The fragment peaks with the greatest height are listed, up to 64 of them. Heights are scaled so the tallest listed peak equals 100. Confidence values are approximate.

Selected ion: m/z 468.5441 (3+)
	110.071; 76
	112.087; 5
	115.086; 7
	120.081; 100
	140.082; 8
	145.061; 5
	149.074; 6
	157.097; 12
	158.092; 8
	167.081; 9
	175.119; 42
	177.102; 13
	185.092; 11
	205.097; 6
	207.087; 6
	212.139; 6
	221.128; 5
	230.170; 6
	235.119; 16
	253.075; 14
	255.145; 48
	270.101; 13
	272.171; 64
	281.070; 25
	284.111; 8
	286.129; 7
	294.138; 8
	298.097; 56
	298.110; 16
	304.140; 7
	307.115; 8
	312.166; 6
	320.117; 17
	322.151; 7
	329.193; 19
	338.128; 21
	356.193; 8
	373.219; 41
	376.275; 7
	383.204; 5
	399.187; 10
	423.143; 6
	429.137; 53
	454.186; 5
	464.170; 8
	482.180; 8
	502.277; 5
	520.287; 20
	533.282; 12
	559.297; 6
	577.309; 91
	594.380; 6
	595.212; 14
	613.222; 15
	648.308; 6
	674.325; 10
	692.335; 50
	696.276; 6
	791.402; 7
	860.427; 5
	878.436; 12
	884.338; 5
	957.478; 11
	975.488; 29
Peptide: MC(cam)HPSVDGFTPR, 0.99
Modifications: carbamidomethylation on C2; Calculated mass: 1402.6122 Da; Cleavages seen: 9 of 11; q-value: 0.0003; Neutral mass: 1402.610 Da
Assigned peaks:
	110.071; 76 immonium H
	112.087; 5 immonium R-17
	115.086; 7 unknown
	120.081; 100 immonium F
	140.082; 8 unknown
	145.061; 5 unknown
	149.074; 6 unknown
	157.097; 12 internal PS-28
	158.092; 8 y1-17
	167.081; 9 internal PS-18
	175.119; 42 y1
	177.102; 13 internal GF-28
	185.092; 11 internal PS
	205.097; 6 internal GF
	207.087; 6 unknown
	212.139; 6 unknown
	221.128; 5 unknown
	230.170; 6 unknown
	235.119; 16 internal HP
	253.075; 14 unknown
	255.145; 48 y2-17
	270.101; 13 internal C(cam)H-28
	272.171; 64 y2
	281.070; 25 unknown
	284.111; 8 unknown
	286.129; 7 unknown
	294.138; 8 unknown
	298.097; 56 internal C(cam)H
	298.110; 16 b5-18(2+)
	304.140; 7 internal HPS-18
	307.115; 8 b5(2+)
	312.166; 6 unknown
	320.117; 17 unknown
	322.151; 7 internal HPS
	329.193; 19 unknown
	338.128; 21 unknown
	356.193; 8 y3-17
	373.219; 41 y3
	376.275; 7 unknown
	383.204; 5 unknown
	399.187; 10 internal PSVD
	423.143; 6 unknown
	429.137; 53 b3
	454.186; 5 unknown
	464.170; 8 unknown
	482.180; 8 internal C(cam)HPS
	502.277; 5 y4-18
	520.287; 20 y4
	533.282; 12 unknown
	559.297; 6 y5-18
	577.309; 91 y5
	594.380; 6 unknown
	595.212; 14 b5-18
	613.222; 15 b5
	648.308; 6 unknown
	674.325; 10 y6-18
	692.335; 50 y6
	696.276; 6 unknown
	791.402; 7 y7
	860.427; 5 y8-18
	878.436; 12 y8
	884.338; 5 b8
	957.478; 11 y9-18
	975.488; 29 y9

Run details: Sample organism: Mus musculus. Recorded for this sample: strain: C57BL/6N; sex: male and female mixed in TMT set. Digestion enzyme: trypsin. Acquired on Orbitrap Exploris 240 with HCD.